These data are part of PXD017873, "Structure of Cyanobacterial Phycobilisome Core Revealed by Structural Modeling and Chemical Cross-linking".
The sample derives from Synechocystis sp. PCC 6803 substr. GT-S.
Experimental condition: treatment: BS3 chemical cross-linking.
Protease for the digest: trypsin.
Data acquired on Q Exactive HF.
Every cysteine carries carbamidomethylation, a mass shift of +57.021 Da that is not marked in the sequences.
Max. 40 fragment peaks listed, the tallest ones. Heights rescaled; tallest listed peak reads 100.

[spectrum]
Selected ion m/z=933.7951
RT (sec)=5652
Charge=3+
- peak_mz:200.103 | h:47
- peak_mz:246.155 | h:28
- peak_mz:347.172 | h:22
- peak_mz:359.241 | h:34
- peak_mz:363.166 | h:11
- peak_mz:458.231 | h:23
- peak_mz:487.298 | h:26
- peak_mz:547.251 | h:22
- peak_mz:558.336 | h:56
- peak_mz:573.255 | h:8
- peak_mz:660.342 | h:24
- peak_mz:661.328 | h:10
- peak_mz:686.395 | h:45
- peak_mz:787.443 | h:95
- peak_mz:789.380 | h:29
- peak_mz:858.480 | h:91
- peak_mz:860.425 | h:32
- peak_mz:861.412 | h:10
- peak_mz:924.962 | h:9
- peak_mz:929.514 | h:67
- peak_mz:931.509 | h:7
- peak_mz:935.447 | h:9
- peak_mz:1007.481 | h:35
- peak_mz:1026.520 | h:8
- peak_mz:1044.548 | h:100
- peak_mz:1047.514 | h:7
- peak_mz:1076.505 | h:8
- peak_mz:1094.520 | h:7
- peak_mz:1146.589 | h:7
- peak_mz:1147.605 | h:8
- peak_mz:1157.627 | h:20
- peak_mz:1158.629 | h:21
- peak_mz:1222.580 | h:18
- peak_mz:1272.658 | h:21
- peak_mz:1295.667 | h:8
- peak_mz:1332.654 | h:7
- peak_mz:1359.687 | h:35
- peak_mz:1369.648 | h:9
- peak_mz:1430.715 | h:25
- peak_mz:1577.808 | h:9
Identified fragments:
  246.16 y2 +AR
  359.24 y3 +L
  487.30 y4 +Q
  558.34 y5 +A
  686.40 y6 +Q
  787.44 y7 +T
  858.48 y8 +A
  929.51 y9 +A
  1044.55 y10 +D
  1157.63 y11 +L
  1272.66 y12 +D
  1359.69 y13 +S
  1430.72 y14 +A
  1577.81 y15 +F
  200.10 b2 +AQ
  347.17 b3 +F
  547.25 b5 +AE
  660.34 b6 +L
  789.38 b7 +E
  860.43 b8 +A
  1007.48 b9 +F
  1094.52 b10 +S
  1222.58 b11 +Q
  1369.65 b12 +F
  1026.52 y10-18
  1076.51 b10-18
  363.17 internal FSQ
  1158.63 y11 iso1
Likeliest peptide: AQFAELEAFSQFASDLDAATQAQLAR
Probability: 0.99
PTMs: none
Chemical formula: C123H187N33O42
Calculated mass: 2798.3511 Da
Mass error: +4.4 ppm
Bond coverage: 22 of 25
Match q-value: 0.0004
Protein's organism: Synechocystis sp.